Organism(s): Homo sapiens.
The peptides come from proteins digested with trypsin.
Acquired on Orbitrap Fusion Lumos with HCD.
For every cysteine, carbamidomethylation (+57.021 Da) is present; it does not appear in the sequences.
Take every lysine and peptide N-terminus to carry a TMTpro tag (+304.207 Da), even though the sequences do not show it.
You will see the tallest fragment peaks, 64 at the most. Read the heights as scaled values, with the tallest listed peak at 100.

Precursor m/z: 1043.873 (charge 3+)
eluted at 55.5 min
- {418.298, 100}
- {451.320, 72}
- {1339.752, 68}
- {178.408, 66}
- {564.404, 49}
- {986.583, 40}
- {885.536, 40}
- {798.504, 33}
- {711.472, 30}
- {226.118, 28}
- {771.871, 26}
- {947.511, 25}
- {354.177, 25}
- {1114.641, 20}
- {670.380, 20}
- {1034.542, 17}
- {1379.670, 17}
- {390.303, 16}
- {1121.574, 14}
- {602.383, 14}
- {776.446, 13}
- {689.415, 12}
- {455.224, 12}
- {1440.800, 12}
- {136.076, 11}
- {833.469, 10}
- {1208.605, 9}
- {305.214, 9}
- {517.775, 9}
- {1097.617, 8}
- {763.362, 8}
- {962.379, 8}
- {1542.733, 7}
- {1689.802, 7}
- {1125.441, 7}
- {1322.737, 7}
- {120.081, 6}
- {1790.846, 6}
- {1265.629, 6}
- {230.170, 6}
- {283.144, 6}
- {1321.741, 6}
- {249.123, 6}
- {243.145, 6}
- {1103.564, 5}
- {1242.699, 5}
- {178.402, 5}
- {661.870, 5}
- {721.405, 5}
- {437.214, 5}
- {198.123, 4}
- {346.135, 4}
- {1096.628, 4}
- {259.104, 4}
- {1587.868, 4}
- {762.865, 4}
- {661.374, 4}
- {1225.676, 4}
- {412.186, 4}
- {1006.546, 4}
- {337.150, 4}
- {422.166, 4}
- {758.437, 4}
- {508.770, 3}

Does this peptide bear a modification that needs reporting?
No, there is none to report.

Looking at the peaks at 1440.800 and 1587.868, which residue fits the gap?
A gap of 147.068 fits phenylalanine (F), residue mass 147.068.

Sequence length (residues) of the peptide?
Peptide length = 24 residues.

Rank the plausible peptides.
LPSSSGNSSSGNYFTPQQTSSFLK
Conf.: 99%
Competing matches: none found

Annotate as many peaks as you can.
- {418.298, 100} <b1>
- {451.320, 72} <y1>
- {1339.752, 68} <y9>
- {178.408, 66} <unknown>
- {564.404, 49} <y2>
- {986.583, 40} <y6>
- {885.536, 40} <y5>
- {798.504, 33} <y4>
- {711.472, 30} <y3>
- {226.118, 28} <int(PQ)>
- {771.871, 26} <unknown>
- {947.511, 25} <b7>
- {354.177, 25} <int(PQQ)>
- {1114.641, 20} <y7>
- {670.380, 20} <y9++>
- {1034.542, 17} <b8>
- {1379.670, 17} <b12>
- {390.303, 16} <a1>
- {1121.574, 14} <b9>
- {602.383, 14} <b3>
- {776.446, 13} <b5>
- {689.415, 12} <b4>
- {455.224, 12} <int(TPQQ)>
- {1440.800, 12} <y10>
- {136.076, 11} <Imm-Y>
- {833.469, 10} <b6>
- {1208.605, 9} <b10>
- {305.214, 9} <tag ion>
- {517.775, 9} <unknown>
- {1097.617, 8} <y7-NH3>
- {763.362, 8} <unknown>
- {962.379, 8} <unknown>
- {1542.733, 7} <b13>
- {1689.802, 7} <b14>
- {1125.441, 7} <unknown>
- {1322.737, 7} <y9-NH3>
- {120.081, 6} <Imm-F>
- {1790.846, 6} <b15>
- {1265.629, 6} <b11>
- {230.170, 6} <unknown>
- {283.144, 6} <unknown>
- {1321.741, 6} <y9-H2O>
- {249.123, 6} <int(FT)>
- {243.145, 6} <unknown>
- {1103.564, 5} <b9-H2O>
- {1242.699, 5} <y8>
- {178.402, 5} <unknown>
- {661.870, 5} <y9-NH3++>
- {721.405, 5} <unknown>
- {437.214, 5} <unknown>
- {198.123, 4} <int(PQ-CO)>
- {346.135, 4} <int(SSGN)>
- {1096.628, 4} <y7-H2O>
- {259.104, 4} <int(SGN)>
- {1587.868, 4} <y11>
- {762.865, 4} <unknown>
- {661.374, 4} <y9-H2O++>
- {1225.676, 4} <y8-NH3>
- {412.186, 4} <int(YFT)>
- {1006.546, 4} <a8>
- {337.150, 4} <unknown>
- {422.166, 4} <int(SGNY)>
- {758.437, 4} <b5-H2O>
- {508.770, 3} <unknown>

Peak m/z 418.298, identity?
m/z 418.298 represents b1, namely the first residue (L), charge 1+.